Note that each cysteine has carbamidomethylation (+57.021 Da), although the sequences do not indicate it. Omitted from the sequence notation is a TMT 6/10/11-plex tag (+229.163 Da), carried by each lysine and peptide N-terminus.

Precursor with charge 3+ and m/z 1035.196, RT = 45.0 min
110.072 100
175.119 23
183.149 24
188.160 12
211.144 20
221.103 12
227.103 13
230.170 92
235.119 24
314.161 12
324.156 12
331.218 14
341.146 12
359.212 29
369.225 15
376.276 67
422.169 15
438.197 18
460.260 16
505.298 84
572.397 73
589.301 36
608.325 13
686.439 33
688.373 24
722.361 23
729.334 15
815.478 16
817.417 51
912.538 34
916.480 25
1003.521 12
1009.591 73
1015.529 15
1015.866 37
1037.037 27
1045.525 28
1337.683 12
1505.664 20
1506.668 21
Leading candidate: TEEVEVESEEDPILEHPPENPVK
ID confidence: secure
Elemental formula: C130[13C]8H217N29[15N]2O49 | Monoisotopic mass: 3102.5651 Da | Intensity explained: 77% | Cleavages seen: 14 of 22 | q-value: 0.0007 | Source protein: Protein IMPACT (Impact, O55091) | Organism: Mus musculus | Measured neutral mass: 3102.566 Da | Stretches of unproven order: S8-D11, P12-H16, P21-V22
Matched peaks: 110.072 imm. H | 230.170 cleaved tag | 505.298 y7²⁺ | 1009.591 y7 | 572.397 y3 | 376.276 y1 | 817.417 b5 | 589.301 b3 | 912.538 y6 | 686.439 y4 | 1045.525 b7 | 916.480 b6 | 183.149 int. PI-CO | 688.373 b4 | 235.119 int. HP | 1506.668 b11 isotope | 1505.664 b11 | 211.144 int. PI | 438.197 int. PPEN | 460.260 b2 | 815.478 y5 | 331.218 b1 | 227.103 int. PE | 324.156 int. PPE | 341.146 int. PEN

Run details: The sample was taken from Mus musculus. Experimental condition: strain: C57BL/6 background; material: tibialis anterior muscle; health: mixed: healthy and Duchenne muscular dystrophy models; time: 80 weeks of age; multiplexed genotypes: wild type, mdx, mdx52 (3 mice each); fraction: IEF fraction 14. The digest was prepared with trypsin. The mass spectrometer used was Q Exactive, with HCD as the fragmentation method.